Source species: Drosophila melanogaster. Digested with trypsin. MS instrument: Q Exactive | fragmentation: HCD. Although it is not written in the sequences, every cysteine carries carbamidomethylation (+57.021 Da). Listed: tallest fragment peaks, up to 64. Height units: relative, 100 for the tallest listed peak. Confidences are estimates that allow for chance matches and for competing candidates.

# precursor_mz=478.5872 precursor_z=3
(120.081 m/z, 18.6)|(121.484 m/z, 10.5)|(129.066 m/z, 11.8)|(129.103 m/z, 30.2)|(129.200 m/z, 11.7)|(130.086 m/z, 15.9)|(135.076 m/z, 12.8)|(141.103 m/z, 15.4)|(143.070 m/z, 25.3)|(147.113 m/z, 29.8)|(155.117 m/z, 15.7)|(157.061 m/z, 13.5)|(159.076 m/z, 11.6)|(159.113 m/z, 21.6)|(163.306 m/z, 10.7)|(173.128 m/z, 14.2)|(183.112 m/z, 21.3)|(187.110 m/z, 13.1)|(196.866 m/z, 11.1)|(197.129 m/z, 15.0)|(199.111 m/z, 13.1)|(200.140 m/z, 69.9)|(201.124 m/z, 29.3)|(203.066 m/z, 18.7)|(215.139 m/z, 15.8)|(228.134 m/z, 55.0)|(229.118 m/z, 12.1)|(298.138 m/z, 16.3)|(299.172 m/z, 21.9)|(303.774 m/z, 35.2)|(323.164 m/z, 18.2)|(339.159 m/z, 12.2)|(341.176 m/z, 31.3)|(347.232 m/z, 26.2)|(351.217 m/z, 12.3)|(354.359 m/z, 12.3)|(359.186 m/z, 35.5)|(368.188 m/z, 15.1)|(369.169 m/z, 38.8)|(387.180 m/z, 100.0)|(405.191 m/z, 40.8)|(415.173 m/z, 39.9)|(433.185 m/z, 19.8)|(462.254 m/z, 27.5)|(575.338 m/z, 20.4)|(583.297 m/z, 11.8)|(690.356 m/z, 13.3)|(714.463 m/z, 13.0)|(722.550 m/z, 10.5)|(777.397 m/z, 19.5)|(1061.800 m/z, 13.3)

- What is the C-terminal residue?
  Lysine [K].

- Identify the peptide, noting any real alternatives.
  NLASVTASDLDTVK (0.99)

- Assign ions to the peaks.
  200.14: a2
228.13: b2
129.10: y1-H2O
147.11: y1
462.25: y4
347.23: y3
299.17: b3
575.34: y5
777.40: y7
130.09: y1-NH3
368.19: b4-H2O
690.36: y6

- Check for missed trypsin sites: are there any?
  Zero.

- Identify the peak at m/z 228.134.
  The peak at m/z 228.134 is assigned to b2, which represents the first 2 residues (NL), charge 1+.